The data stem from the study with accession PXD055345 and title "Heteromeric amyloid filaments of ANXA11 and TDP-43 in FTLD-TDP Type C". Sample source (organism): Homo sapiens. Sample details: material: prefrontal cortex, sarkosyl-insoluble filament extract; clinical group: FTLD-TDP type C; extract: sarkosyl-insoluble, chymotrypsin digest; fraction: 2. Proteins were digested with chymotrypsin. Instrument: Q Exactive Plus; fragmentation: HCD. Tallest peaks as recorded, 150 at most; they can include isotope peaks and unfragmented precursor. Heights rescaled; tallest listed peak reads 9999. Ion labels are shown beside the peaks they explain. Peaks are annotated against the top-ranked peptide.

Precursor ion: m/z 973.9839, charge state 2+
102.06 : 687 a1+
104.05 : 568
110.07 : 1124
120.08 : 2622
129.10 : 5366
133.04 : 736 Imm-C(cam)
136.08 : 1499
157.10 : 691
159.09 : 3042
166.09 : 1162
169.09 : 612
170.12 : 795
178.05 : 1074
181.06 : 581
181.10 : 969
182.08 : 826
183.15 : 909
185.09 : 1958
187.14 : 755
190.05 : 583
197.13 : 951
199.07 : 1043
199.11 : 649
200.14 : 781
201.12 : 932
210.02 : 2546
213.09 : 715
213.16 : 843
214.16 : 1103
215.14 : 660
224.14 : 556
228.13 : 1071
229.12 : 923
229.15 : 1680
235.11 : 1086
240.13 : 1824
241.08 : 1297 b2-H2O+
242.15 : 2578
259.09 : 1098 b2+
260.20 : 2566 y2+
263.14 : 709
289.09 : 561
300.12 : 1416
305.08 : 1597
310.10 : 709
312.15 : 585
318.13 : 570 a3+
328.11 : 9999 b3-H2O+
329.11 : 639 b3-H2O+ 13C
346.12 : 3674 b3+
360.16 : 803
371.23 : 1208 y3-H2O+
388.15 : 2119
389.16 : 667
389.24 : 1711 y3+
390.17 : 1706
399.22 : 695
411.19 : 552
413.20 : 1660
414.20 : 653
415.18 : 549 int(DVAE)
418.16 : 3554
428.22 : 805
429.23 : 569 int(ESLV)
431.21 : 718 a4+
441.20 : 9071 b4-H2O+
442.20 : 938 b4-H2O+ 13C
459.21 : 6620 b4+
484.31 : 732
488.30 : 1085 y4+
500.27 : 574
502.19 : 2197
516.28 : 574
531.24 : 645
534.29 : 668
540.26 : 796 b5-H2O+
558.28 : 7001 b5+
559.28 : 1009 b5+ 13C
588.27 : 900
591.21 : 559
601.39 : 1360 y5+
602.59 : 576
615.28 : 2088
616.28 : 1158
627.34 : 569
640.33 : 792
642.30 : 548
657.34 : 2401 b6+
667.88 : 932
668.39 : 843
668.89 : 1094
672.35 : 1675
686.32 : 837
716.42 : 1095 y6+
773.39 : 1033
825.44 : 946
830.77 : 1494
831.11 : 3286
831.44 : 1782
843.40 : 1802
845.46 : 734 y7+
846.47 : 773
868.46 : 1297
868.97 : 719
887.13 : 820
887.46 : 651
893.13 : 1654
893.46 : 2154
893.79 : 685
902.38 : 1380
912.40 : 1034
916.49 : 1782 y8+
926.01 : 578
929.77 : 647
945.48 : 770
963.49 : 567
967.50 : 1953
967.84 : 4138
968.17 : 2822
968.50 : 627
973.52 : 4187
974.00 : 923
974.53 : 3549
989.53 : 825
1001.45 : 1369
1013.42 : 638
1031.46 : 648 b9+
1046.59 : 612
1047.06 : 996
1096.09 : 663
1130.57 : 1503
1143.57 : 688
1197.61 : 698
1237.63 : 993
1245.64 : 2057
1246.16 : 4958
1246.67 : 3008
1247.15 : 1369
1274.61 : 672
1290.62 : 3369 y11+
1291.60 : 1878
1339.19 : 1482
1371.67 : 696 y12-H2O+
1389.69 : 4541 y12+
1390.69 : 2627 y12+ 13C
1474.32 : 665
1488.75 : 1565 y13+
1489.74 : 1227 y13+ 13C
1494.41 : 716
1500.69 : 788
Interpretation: [Acetyl]-SESLVVC[Carbamidomethyl]DVAEDLVEKL
P(correct): 0.99
Lower-ranked matches: none found
Mods: acetylation on the N-terminus and carbamidomethylation on C7; Monoisotopic mass: 1945.9554 Da; Precursor mass error: -1.1 ppm; Bonds covered: 12 of 16; Protein's organism: Homo sapiens; Precursor neutral mass: 1945.953 Da; Residues the ladder does not order: S1-E2, C7-V9, K16-L17